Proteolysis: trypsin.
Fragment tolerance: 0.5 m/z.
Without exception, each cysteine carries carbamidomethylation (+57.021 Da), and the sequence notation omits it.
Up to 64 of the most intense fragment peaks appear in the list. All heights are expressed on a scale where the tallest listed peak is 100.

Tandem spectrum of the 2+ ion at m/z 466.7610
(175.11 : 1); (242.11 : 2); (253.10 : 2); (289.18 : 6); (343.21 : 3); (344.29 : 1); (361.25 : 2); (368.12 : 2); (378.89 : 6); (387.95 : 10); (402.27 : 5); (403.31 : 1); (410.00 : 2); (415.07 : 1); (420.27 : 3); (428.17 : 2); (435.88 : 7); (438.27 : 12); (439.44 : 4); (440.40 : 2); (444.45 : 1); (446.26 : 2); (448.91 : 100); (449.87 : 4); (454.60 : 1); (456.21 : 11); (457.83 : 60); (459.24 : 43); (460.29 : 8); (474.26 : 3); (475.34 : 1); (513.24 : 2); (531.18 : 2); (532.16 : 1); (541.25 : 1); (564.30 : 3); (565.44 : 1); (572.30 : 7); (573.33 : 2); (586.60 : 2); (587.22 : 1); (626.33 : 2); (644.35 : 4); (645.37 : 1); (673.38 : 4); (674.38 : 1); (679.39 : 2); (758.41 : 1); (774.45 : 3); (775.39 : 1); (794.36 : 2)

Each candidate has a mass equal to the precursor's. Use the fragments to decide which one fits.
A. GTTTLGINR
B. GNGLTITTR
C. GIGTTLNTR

Option A.

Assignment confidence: high, 99%
Explained peaks: y2 (289.18); y3 (402.27); y4 (459.24); y5 (572.30); y6 (673.38); y7 (774.45); y7(2+) (387.95); y8(2+) (438.27); b4 (361.25); b5 (474.26); b7 (644.35); b4-18 (343.21); b5-18 (456.21); b6-18 (513.24); b7-18 (626.33); a5 (446.26); precursor-18(2+) (457.83); y3 iso1 (403.31); y4 iso1 (460.29); b5 iso1 (475.34); y5 iso1 (573.33); b7 iso1 (645.37); y6 iso1 (674.38); y7 iso1 (775.39)